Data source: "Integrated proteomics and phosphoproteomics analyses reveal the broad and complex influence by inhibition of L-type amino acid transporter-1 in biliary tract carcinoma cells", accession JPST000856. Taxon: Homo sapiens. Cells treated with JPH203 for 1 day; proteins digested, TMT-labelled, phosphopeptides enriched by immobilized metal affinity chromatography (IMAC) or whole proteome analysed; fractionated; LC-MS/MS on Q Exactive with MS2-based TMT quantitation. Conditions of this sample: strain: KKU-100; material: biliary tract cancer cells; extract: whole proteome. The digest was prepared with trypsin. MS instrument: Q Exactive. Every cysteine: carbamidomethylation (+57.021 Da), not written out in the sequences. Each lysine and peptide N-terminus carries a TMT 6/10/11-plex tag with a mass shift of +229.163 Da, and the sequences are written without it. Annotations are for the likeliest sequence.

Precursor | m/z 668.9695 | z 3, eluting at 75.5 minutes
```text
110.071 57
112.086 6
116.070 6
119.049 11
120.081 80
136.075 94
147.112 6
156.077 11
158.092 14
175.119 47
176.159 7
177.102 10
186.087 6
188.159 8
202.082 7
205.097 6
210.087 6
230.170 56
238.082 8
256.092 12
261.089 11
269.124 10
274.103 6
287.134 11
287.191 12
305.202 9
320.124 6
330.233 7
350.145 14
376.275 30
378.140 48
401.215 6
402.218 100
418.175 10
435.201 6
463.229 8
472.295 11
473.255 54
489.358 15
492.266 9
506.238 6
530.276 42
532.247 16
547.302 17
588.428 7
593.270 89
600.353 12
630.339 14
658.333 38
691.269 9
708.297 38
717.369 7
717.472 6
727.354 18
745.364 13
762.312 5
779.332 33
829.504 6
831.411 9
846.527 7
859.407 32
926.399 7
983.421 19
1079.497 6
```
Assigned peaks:
112.086	imm. R-NH3
120.081	imm. F
136.075	imm. Y
158.092	y1-NH3
175.119	y1
177.102	int(GF-CO)
186.087	int(GQ)
202.082	int(SN)
205.097	int(GF)
230.170	cleaved tag
256.092	int(AN(deam)S-H2O)
261.089	int(ME)
274.103	int(AN(deam)S)
287.134	y2-NH3
287.191	b1
402.218	b2
418.175	y3-NH3
435.201	y3
473.255	b3
506.238	y4
530.276	b4
593.270	y5
630.339	a5
658.333	b5
691.269	y6-NH3
708.297	y6
717.369	a6
727.354	b6-H2O
745.364	b6
762.312	y7-NH3
779.332	y7
831.411	a7
859.407	b7
926.399	y8
983.421	y9
1079.497	b9
Match: GN(deam)AGQSNYGFAN(deam)SAMER
P(correct): 0.99
Modifications: deamidation on N2 and deamidation on N12
Formula: C80[13C]4H126N23[15N]O31S
Calculated mass: 2003.8846 Da
Share of listed intensity explained: 72%
Backbone bonds with an ion: 15 of 16
Protein: Fatty acid synthase (FASN, P49327)
Taxon: Homo sapiens
Measured neutral mass: 2003.887 Da
Residues whose order the peaks leave open: M15-E16